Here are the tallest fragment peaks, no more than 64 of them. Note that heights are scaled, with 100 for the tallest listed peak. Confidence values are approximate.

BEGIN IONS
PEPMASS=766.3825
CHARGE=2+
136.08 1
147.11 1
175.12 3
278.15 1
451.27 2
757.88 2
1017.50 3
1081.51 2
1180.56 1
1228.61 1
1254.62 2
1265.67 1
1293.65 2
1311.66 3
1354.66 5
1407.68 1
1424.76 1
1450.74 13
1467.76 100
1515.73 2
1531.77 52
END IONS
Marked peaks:
1531.77	parent
1311.66	y11-CH4SO
1017.50	b9-CH4SO
175.12	y1
757.88	parent-NH3++
451.27	y3
1081.51	b9
1293.65	b11-CH4SO
1228.61	y10
136.08	Imm-Y
1180.56	b10-CH4SO
Leading candidate: RM[Oxidation]AYTEAIEYLR
Probability: 0.90
Modifications: oxidation on M2
Formula: C67H106N18O21S
Theoretical neutral mass: 1530.7501 Da
Precursor error: +0.2 ppm
Bond coverage: 3 of 11
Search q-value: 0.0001
Order not fixed by the main ion series: R1-M2, A3-E9, Y10-L11

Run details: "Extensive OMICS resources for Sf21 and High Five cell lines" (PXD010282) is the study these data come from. Species listed for the study: Spodoptera frugiperda and Trichoplusia ni. Conditions of this sample: strain: High Five; material: cells; extract: tryptic peptides, high pH reversed-phase prefractionated; method: MaxQuant Andromeda peak list, HCD FTMS. Proteolysis was carried out with trypsin. The software merged each recognised isotope cluster into one peak at charge 1.